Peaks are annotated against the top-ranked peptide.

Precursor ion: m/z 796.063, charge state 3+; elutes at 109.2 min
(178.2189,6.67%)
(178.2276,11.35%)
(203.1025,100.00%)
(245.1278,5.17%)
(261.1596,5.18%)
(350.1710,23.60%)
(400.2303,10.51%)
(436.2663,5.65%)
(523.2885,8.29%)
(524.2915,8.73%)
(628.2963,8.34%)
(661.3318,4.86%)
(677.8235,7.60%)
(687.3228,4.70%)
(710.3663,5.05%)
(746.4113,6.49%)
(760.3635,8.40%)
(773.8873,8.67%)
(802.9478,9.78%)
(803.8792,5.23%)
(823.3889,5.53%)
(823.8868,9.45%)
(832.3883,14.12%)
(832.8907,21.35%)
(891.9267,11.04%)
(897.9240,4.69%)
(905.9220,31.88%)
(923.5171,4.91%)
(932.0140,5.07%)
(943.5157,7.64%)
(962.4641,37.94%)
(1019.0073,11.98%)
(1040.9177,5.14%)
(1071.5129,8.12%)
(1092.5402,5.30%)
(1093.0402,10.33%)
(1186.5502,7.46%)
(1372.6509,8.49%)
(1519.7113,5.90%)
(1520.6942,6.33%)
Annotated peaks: y2 +PS (203.1025) | y3 +F (350.1710) | b4 (436.2663) | b10 (1071.5129) | b11 +D (1186.5502) | b13 +SV (1372.6509) | b14 +F (1519.7113) | b14^2 (760.3635) | b15^2 +S (803.8792) | b16^2 +G (832.3883) | b17^2 +F (905.9220) | b18^2 +L (962.4641) | b19^2 +I (1019.0073) | b20^2 +F (1092.5402) | b6-NH3 (710.3663) | b13-H2O^2 (677.8235) | b16-H2O^2 (823.3889) | internal-FP (245.1278) | internal-FL (261.1596) | b16-H2O^2 isotope (823.8868) | b16^2 isotope (832.8907) | b20^2 isotope (1093.0402)
Possible identities:
1. KGHIYQGSEADSVFSGFLIFPS 0.99
Modified residues: none
Elemental formula: C111H160N26O33
Calculated monoisotopic mass: 2385.1641 Da
Matched intensity: 72%
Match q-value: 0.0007
Taxon: Homo sapiens
Neutral mass: 2385.167 Da
Residues whose order the peaks leave open: K1-I4, Y5-A10, S12-V13, P21-S22

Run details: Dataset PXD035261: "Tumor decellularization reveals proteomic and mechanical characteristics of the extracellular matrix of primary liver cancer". The origin of the sample is Homo sapiens. Digestion enzyme: trypsin. Fragmentation by HCD; spectra measured on Orbitrap Fusion Lumos.